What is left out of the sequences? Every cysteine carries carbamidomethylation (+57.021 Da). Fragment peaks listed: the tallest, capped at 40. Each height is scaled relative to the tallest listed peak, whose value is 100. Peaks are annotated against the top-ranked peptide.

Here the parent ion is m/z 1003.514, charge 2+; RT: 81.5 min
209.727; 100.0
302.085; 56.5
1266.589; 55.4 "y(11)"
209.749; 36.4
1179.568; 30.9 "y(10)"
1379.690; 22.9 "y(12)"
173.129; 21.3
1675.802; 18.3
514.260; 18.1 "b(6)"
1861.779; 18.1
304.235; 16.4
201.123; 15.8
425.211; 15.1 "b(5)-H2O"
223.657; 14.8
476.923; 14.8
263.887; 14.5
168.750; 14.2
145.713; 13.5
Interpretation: AAQTAAIISPQTTTVFDDR - 60%
Measured neutral mass: 2005.013 Da

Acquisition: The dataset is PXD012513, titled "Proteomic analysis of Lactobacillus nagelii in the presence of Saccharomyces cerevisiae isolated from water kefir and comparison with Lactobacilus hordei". The sample: organism: Liquorilactobacillus hordei; strain: TMW 1.1822; material: whole culture cells; treatment: none (single culture); time: 10 hour; medium: water kefir medium. The proteins had been digested by trypsin. The peptide ions were fragmented by HCD; the mass spectrometer was Q Exactive HF.